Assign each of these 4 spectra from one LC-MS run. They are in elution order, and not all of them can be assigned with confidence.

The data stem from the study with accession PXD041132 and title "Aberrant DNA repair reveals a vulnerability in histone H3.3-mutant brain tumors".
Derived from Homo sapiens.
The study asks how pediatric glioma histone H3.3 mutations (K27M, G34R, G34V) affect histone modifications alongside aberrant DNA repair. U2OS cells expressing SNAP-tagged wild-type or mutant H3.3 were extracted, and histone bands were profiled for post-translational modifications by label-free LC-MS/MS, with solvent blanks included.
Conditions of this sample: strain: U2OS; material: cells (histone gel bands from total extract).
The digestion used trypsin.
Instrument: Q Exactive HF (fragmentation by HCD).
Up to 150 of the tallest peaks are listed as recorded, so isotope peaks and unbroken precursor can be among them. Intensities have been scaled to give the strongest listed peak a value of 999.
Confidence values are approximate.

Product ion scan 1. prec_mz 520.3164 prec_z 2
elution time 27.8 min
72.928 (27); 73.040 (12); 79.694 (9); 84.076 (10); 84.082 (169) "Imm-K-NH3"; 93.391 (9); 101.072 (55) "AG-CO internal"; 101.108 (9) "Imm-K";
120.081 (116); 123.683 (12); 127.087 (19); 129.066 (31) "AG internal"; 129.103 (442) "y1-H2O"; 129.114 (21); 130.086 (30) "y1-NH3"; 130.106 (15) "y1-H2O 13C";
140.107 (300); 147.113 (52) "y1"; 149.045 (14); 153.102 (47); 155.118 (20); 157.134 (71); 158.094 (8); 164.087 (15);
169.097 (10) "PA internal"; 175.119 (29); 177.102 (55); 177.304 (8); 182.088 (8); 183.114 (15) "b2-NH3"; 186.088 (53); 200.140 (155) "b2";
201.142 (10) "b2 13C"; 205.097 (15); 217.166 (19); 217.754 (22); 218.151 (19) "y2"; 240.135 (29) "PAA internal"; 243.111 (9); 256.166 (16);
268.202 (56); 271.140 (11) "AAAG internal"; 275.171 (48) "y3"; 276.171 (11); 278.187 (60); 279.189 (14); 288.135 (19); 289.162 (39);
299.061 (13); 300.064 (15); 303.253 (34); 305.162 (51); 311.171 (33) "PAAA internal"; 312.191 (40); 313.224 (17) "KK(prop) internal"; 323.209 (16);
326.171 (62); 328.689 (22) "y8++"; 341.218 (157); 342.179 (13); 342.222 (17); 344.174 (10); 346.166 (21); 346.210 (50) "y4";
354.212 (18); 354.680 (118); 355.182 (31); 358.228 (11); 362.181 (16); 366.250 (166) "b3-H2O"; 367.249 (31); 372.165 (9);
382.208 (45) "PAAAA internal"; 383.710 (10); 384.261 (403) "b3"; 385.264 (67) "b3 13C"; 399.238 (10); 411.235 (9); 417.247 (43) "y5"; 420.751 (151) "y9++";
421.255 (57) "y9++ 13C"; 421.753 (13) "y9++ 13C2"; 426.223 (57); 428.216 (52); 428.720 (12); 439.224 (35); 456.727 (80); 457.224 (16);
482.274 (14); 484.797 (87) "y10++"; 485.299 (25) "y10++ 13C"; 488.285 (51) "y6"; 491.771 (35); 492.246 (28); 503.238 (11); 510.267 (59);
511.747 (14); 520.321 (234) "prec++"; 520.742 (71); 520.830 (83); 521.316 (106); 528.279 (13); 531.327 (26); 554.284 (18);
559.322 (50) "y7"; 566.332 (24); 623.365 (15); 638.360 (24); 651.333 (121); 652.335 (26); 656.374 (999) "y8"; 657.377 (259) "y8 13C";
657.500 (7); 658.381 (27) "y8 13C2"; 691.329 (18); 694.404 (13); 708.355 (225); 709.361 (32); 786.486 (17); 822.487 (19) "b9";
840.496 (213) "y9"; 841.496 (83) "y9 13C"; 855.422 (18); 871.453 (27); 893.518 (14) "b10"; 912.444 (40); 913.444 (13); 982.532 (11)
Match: AKK(prop)PAAAAGAK
Confidence: 90%
Runners-up: nothing close
Modified residues: propionylation on K3
Formula: C46H82N14O13
Monoisotopic mass: 1038.6186 Da
Mass error: -0.3 ppm
Protein: Histone H1.4 (H1-4, P10412)

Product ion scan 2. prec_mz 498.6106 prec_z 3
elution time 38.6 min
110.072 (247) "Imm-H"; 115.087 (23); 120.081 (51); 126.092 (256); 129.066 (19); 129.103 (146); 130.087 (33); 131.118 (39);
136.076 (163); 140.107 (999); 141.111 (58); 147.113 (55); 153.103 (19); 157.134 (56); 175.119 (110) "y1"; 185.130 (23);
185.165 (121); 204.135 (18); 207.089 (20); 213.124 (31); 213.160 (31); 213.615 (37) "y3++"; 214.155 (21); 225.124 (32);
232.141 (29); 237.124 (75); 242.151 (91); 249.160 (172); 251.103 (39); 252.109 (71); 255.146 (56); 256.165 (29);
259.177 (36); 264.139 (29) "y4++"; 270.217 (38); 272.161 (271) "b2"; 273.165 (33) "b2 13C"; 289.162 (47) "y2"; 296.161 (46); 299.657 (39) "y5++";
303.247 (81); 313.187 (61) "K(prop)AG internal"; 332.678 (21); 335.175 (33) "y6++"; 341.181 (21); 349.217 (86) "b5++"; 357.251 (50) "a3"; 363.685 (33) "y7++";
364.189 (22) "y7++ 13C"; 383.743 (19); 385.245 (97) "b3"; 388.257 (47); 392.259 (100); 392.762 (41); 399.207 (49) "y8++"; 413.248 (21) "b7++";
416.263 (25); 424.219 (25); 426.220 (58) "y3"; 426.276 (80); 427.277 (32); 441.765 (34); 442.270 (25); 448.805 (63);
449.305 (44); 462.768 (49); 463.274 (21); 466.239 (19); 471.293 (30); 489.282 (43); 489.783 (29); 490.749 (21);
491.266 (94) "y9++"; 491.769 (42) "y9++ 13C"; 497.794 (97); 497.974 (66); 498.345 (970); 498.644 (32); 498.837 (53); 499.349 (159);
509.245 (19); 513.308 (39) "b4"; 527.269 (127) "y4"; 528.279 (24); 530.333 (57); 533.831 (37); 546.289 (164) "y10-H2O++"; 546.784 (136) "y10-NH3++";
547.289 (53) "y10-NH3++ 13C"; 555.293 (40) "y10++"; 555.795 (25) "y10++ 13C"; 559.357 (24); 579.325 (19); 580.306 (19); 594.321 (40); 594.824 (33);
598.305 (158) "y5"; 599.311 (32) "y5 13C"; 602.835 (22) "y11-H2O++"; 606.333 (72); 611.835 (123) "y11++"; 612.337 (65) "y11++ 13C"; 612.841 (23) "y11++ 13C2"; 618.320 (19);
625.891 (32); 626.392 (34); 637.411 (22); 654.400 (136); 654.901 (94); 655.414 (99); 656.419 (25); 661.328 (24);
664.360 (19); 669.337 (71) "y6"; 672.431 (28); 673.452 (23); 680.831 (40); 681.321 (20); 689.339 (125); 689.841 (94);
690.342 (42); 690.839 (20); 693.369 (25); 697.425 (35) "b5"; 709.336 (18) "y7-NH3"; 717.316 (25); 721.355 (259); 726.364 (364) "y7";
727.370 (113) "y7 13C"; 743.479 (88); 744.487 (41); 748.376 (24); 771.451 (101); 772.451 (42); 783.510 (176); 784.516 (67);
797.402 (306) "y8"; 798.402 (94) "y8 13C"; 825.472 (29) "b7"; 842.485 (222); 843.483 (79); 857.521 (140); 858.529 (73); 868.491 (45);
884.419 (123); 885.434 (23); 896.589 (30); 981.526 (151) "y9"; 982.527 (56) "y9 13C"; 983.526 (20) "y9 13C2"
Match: SK(prop)LQK(prop)AGAATHNR
Confidence: 90%
Runners-up: nothing close
Modified residues: propionylation on K2 and propionylation on K5
Formula: C63H108N22O20
Monoisotopic mass: 1492.8110 Da
Mass error: -0.7 ppm
Protein: Polyhomeotic-like protein 2 (PHC2, Q8IXK0)

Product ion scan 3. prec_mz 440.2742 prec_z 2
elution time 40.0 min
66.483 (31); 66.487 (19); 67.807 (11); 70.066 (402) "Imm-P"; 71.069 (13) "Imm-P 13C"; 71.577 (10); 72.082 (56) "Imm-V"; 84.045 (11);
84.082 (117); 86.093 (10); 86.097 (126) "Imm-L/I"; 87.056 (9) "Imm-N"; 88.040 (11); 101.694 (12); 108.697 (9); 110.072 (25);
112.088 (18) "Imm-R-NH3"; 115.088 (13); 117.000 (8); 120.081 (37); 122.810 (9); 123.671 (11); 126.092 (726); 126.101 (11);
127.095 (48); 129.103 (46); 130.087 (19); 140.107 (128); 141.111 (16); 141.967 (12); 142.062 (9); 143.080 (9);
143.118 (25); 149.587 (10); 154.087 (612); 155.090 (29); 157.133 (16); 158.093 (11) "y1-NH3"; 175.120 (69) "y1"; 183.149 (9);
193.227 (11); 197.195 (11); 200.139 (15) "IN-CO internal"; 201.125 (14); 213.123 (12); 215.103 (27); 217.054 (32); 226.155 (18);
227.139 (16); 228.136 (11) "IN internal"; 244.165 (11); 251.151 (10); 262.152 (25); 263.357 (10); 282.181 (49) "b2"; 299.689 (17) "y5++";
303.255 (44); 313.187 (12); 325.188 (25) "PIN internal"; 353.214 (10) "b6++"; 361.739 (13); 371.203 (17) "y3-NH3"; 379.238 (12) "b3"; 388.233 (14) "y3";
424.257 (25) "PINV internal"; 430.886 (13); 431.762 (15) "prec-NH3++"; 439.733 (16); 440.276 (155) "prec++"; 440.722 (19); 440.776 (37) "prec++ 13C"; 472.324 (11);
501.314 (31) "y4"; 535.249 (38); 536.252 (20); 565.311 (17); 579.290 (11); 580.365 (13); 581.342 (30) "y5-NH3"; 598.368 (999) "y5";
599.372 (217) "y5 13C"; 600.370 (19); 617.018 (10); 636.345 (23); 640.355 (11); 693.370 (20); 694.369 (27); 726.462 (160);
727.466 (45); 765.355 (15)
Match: PK(prop)PINVR
Confidence: 65%
Runners-up: anything else (35%)

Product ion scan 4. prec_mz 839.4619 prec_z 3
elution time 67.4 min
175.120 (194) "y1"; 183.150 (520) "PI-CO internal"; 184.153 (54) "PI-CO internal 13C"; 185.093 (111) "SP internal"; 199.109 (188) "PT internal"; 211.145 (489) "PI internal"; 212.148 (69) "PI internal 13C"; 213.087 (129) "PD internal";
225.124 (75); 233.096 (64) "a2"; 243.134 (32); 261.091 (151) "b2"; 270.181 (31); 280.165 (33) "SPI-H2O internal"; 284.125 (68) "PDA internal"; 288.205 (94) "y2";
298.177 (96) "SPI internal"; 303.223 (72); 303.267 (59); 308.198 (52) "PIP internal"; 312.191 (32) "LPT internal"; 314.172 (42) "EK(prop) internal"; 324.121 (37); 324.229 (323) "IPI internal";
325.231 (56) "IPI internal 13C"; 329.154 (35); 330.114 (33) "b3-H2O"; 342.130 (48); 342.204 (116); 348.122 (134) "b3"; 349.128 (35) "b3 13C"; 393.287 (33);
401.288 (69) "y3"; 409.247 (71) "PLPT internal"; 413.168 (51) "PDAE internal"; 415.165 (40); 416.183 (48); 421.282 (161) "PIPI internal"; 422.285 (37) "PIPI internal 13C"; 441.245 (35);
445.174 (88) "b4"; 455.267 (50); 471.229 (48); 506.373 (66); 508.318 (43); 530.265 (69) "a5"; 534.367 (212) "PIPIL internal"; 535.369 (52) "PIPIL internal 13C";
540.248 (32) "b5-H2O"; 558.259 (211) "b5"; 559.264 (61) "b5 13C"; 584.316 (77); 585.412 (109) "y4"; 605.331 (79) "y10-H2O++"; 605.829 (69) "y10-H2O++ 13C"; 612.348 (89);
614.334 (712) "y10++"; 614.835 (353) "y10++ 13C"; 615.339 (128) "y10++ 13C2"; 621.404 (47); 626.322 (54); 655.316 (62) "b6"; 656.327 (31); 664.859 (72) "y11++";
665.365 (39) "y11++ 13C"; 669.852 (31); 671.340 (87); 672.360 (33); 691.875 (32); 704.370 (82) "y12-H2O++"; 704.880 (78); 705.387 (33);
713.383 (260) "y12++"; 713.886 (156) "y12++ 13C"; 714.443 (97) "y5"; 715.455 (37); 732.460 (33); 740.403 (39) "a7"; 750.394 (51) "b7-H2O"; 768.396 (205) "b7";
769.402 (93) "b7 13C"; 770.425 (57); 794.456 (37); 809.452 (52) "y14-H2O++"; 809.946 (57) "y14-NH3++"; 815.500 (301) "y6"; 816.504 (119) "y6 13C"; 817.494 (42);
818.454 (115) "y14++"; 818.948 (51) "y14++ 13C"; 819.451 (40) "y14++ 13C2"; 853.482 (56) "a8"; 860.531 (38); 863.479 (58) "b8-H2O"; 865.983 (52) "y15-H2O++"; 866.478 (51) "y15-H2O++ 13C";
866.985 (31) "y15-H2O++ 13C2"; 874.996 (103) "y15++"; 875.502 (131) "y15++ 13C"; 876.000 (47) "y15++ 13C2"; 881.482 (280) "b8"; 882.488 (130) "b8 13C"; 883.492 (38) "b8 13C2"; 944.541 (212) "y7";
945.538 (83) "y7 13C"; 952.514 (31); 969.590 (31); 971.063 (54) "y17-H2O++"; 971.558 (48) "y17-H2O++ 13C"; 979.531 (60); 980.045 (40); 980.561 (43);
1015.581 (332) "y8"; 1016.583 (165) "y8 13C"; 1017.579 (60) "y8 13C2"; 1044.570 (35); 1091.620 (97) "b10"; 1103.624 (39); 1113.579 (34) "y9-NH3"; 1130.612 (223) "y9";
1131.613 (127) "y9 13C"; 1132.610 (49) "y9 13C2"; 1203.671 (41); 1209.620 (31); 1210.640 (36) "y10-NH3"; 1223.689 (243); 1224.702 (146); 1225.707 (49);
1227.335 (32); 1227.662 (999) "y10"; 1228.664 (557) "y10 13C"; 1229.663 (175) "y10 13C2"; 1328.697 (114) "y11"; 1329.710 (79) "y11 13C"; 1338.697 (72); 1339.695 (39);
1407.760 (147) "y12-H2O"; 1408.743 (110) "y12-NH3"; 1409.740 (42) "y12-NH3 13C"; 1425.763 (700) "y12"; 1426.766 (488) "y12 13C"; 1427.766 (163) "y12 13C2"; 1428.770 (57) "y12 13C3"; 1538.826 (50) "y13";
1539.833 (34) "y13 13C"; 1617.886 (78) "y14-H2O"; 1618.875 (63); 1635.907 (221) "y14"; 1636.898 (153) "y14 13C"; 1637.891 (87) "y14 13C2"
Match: MESPIPILPLPTPDAETEK(prop)LIR
Confidence: 90%
Runners-up: nothing close
Modified residues: propionylation on K19
Formula: C114H190N26O35S
Monoisotopic mass: 2515.3608 Da
Mass error: +1.2 ppm
Protein: Septin-5 (SEPTIN5, Q99719)